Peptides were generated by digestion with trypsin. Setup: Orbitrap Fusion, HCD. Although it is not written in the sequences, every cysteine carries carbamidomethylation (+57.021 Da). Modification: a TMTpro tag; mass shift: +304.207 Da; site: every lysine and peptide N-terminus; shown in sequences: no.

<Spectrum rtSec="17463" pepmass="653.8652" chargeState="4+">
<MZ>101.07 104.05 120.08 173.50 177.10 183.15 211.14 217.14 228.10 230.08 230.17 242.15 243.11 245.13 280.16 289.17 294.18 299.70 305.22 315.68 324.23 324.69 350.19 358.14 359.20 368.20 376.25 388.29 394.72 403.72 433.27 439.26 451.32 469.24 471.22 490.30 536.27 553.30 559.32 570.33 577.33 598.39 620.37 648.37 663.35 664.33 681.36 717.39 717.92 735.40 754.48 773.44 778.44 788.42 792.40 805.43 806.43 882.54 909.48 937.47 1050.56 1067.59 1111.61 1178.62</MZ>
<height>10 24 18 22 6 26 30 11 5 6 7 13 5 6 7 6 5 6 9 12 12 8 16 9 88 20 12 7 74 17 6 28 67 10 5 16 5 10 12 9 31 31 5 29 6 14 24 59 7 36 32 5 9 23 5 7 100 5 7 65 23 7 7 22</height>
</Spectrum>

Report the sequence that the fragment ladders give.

Precursor: m/z 653.8652; charge: 4+; neutral mass: 2611.432 Da.

The y ions, taken from the C-terminus, build up from water plus a proton (19.018):
y1 451.32: +432.30 = K(+304.21)
y2 598.39: +147.07 = F
y? 754.48: +156.09 = a gap that fits R, or G + V (order open)
y? 882.54: +128.06 = Q
y? 1111.61: +229.07 = a gap that fits D + N (order open)
From: last y ion; to: whole peptide (MH+); difference: 1500.83 = a gap (residues unknown)

b series, read from the N-terminus, starting from a proton (1.007):
b1 376.25: +375.24 = A with the terminal +304.21
b2 433.27: +57.02 = G
b3 490.30: +57.03 = G
b4 577.33: +87.03 = S
b5 648.37: +71.04 = A
b6 735.40: +87.03 = S
b7 806.43: +71.03 = A
b8 937.47: +131.04 = M
b9 1050.56: +113.09 = L/I
b10 1178.62: +128.06 = Q

From b 1178.62, y 1111.61 and the neutral mass: 323.22 = a gap (residues unknown)

Putting the steps together: AGGSASAMLQ[323.22 Da][229.07 Da]Q[156.09 Da]FK. This is not a full sequence. Any L could be I.

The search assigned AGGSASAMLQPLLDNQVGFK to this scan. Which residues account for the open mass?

323.22 Da is PLL, whose residues add up to 323.221.
229.07 Da is DN, whose residues add up to 229.070.
156.09 Da is VG, whose residues add up to 156.090.
Peptide mass: 2611.429 Da (calculated).

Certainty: 99%
Peak assignments: 806.43 b7 | 451.32 y1 | 937.47 b8 | 717.39 b6-H2O | 735.40 b6 | 754.48 y4 | 577.33 b4 | 598.39 y2 | 211.14 internal-PL | 648.37 b5 | 439.26 internal-PLLD | 183.15 internal-PL-CO | 104.05 M immonium | 681.36 internal-PLLDNQ | 1050.56 b9 | 788.42 b7-H2O | 1178.62 b10 | 120.08 F immonium | 490.30 b3 | 242.15 internal-LQ | 324.23 internal-PLL | 559.32 b4-H2O | 376.25 b1 | 217.14 internal-ML-CO | 553.30 internal-PLLDN | 101.07 Q immonium | 305.22 tag ion | 778.44 a7 | 358.14 internal-DNQ | 717.92 y10++ | 1111.61 y7 | 909.48 a8 | 230.08 internal-DN | 245.13 internal-ML | 433.27 b2 | 299.70 y2++ | 471.22 internal-LDNQ | 243.11 internal-NQ | 620.37 a5 | 882.54 y5